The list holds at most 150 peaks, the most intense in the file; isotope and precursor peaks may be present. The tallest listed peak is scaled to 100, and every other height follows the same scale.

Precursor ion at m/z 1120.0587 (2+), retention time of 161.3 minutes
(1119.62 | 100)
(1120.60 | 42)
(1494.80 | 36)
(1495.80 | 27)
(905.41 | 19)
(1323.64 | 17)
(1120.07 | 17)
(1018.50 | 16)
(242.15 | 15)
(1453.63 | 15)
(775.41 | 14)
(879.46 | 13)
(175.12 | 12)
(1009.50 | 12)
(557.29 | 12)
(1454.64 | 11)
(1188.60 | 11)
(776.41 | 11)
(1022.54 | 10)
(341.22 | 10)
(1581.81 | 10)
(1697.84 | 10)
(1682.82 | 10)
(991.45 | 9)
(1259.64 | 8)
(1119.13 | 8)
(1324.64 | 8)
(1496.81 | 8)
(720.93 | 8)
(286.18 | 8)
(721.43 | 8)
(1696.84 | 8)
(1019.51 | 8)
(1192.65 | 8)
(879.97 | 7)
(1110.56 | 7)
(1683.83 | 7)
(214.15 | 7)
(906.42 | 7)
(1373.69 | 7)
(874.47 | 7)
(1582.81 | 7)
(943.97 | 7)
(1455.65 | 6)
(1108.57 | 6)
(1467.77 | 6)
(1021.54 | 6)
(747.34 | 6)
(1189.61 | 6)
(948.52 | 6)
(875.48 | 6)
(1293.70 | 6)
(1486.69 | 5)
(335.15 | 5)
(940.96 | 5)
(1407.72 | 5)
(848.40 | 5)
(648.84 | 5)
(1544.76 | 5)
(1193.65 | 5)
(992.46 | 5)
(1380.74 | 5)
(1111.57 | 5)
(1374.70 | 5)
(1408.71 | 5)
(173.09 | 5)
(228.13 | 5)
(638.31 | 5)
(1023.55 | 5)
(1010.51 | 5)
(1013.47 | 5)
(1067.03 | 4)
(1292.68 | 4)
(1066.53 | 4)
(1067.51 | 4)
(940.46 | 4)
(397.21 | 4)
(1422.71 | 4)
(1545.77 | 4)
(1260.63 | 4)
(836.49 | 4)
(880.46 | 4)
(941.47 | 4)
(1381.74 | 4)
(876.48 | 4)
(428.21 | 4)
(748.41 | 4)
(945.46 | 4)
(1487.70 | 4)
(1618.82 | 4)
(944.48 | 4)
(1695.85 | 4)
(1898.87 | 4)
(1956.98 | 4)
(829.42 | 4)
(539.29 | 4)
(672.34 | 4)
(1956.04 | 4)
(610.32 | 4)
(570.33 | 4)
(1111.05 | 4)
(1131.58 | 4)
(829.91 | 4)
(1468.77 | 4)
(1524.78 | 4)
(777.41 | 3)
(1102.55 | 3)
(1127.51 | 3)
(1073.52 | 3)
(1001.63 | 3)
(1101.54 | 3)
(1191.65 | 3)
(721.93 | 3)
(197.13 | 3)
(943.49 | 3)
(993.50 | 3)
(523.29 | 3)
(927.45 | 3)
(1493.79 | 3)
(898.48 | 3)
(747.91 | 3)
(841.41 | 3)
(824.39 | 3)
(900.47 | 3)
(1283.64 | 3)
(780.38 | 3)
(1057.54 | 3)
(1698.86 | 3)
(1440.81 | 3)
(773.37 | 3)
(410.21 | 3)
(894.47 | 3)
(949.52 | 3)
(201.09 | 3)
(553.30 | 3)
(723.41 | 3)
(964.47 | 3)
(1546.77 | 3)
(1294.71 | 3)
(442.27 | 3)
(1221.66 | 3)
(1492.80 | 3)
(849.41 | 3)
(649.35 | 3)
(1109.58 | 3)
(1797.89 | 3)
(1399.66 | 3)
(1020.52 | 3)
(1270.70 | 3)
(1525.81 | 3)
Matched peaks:
175.12 → y(1) +R
964.47 → y(9)
1127.51 → y(10) +Y
1323.64 → y(12) +PV
1486.69 → y(13) +Y
1682.82 → y(15) +PV
1898.87 → y(17) +TD
242.15 → b(2) +[Carbamidomethyl]-IA
341.22 → b(3) +V
442.27 → b(4) +T
557.29 → b(5) +D
1259.64 → y(12)-CH4SO
1422.71 → y(13)-CH4SO
1618.82 → y(15)-CH4SO
539.29 → b(5)-H2O
898.48 → b(8)-H2O
214.15 → a(2)
1260.63 → y(12)-CH4SO M+1
1324.64 → y(12) M+1
1487.70 → y(13) M+1
1683.83 → y(15) M+1
Top candidate: [Carbamidomethyl]-IAVTDPVYPVYVDSNVM[Oxidation]AGR (prob. 0.35); or none of these (prob. 0.65)
Precursor neutral mass: 2238.103 Da

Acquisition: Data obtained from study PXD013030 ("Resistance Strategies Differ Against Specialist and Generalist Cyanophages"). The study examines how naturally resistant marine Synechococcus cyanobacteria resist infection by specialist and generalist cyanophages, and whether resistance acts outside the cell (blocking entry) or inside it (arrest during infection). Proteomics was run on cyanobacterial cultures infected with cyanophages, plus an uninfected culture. The protease used was trypsin. Fragment spectra were generated by HCD and measured on Q Exactive.